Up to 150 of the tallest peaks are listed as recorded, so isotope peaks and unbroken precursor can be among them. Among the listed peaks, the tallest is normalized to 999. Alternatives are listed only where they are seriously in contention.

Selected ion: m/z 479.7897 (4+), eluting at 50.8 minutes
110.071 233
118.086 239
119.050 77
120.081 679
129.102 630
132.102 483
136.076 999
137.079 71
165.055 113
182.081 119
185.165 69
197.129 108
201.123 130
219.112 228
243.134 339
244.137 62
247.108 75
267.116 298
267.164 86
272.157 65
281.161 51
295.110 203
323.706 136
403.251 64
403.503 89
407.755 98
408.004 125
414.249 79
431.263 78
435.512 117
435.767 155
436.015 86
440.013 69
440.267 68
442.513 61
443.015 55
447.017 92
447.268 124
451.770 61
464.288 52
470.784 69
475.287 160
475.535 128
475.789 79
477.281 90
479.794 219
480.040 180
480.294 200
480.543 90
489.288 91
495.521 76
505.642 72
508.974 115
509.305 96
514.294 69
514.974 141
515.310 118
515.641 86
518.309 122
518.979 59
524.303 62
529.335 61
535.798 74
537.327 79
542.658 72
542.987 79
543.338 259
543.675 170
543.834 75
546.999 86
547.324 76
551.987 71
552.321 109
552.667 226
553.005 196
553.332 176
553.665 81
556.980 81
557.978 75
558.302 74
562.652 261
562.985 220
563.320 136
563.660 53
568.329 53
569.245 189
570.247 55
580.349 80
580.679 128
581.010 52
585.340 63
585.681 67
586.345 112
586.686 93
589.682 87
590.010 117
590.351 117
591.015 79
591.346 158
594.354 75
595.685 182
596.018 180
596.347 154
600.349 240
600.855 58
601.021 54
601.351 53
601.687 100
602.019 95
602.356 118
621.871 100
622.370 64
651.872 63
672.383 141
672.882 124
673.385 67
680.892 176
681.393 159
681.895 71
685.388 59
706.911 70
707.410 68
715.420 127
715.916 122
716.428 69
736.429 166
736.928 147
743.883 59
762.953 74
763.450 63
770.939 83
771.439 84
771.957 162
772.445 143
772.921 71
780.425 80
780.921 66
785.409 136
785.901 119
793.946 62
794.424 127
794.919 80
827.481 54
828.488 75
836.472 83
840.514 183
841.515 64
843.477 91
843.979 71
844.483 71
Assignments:
132.102,y1 +L
621.871,y10++
414.249,b3 +ERK
281.161,b4++ +F
715.420,b11++
477.281,b11+++
771.957,b12++ +I
514.974,b12+++
828.488,b13++ +I
552.667,b13+++
595.685,b14+++ +E
243.134,y2-H2O
272.157,b4-H2O++
706.911,b11-NH3++
762.953,b12-H2O++
475.287,p-H2O++++
475.535,p-NH3++++
120.081,imm(F)
244.137,y2-H2O M+1
475.789,p-NH3++++ M+1
515.310,b12+++ M+1
515.641,b12+++ M+2
553.005,b13+++ M+1
596.018,b14+++ M+1
596.347,b14+++ M+2
622.370,y10++ M+1
707.410,b11-NH3++ M+1
715.916,b11++ M+1
763.450,b12-H2O++ M+1
Interpretation: ERKFIEDRVKKIIEL, 90%
Elemental formula: C87H150N24O24
Explained intensity: 24%
Cleavages seen: 7 of 14
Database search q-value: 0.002
Organism: Homo sapiens
Precursor neutral mass: 1915.130 Da

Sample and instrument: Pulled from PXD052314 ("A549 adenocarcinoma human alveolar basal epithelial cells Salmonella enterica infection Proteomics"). The study covers Escherichia coli and Homo sapiens. Experimental condition: strain: A549; material: cells. The spectra come from peptides that were not subjected to protease digestion. Spectra were recorded on Orbitrap Exploris 480 using HCD fragmentation.